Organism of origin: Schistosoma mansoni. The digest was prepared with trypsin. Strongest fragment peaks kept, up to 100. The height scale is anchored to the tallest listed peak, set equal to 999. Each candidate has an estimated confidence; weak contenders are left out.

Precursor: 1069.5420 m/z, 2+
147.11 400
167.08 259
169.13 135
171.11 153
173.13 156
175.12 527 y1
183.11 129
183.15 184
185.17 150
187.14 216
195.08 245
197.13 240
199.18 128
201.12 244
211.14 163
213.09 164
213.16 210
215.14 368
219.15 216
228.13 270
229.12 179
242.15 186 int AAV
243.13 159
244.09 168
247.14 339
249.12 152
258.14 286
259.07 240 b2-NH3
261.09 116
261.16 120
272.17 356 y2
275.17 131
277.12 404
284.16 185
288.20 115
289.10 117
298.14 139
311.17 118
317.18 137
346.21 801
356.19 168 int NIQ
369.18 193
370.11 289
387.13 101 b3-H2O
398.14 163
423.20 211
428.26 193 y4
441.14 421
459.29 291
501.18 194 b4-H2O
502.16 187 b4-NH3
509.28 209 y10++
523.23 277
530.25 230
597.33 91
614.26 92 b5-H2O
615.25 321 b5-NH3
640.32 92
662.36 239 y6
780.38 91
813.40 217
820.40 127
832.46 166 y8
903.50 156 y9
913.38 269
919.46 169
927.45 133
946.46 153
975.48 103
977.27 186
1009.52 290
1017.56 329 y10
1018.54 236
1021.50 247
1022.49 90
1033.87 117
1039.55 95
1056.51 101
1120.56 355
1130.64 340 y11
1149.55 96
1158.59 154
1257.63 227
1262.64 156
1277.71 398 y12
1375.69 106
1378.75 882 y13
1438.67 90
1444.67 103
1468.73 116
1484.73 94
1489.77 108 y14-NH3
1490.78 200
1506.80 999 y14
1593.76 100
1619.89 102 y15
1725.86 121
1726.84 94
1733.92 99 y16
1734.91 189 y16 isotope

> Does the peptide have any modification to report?
The answer is yes: oxidation on M2.

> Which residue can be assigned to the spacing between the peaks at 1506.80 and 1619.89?
Taking the difference yields 113.09, in agreement with leucine or isoleucine (L/I), residue mass 113.08.

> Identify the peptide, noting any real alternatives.
QM[Oxidation]ENIQTFLNAAVAYGVPR (confidence 0.99)

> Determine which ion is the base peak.
The signal at m/z 1506.80 corresponds to y14, namely the last 14 residues (QTFLNAAVAYGVPR), charge 1+.